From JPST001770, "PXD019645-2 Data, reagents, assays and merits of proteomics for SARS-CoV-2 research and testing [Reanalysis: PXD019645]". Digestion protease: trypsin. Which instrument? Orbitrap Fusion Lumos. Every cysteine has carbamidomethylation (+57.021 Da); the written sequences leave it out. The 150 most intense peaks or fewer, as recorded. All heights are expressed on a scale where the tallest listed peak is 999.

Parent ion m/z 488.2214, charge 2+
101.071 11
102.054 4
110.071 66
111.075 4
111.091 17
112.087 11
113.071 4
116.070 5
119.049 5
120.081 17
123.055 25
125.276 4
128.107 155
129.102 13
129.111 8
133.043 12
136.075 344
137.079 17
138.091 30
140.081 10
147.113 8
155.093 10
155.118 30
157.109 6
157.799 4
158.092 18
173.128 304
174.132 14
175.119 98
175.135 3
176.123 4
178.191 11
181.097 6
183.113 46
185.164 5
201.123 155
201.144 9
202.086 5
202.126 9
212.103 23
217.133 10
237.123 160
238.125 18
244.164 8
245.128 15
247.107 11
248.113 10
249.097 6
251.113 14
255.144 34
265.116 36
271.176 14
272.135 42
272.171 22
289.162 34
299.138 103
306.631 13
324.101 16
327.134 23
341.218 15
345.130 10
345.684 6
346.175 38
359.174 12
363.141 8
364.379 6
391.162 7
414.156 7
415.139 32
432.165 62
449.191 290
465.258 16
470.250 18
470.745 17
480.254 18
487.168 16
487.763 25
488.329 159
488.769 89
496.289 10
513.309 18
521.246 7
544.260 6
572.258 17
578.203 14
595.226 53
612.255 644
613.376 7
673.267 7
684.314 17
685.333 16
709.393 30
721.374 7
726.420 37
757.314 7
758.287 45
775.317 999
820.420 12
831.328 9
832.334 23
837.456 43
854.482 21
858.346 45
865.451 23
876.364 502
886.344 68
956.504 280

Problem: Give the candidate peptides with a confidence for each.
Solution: VTYYCNR
Assignment confidence: 99%

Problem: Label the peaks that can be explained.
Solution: [(112.09, "R-NH3 immonium"), (133.04, "C(cam) immonium"), (136.08, "Y immonium"), (137.08, "Y immonium 13C"), (157.11, "y1-H2O"), (158.09, "y1-NH3"), (173.13, "a2"), (174.13, "a2 13C"), (175.12, "y1"), (175.14, "a2 13C2"), (176.12, "y1 13C"), (183.11, "b2-H2O"), (201.12, "b2"), (202.13, "b2 13C"), (237.12, "TY-CO internal"), (238.13, "TY-CO internal 13C"), (247.11, "TY-H2O internal"), (265.12, "TY internal"), (272.14, "y2-NH3"), (289.16, "y2"), (299.14, "YY-CO internal"), (306.63, "y4^2"), (324.10, "YC internal"), (327.13, "YY internal"), (346.18, "b3-H2O"), (432.17, "y3-NH3"), (449.19, "y3"), (595.23, "y4-NH3"), (612.26, "y4"), (758.29, "y5-NH3"), (775.32, "y5"), (876.36, "y6")]

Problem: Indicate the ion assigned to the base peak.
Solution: mz=775.317; ion=y5; description=the last 5 residues (YYCNR), charge 1+

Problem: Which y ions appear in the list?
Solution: y1, y2, y3, y4, y5 and y6.

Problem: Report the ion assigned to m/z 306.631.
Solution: Ion: y4^2. m/z: 306.631. Corresponds to the last 4 residues (YCNR), charge 2+.

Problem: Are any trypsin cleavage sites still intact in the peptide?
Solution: Missed cleavages: none.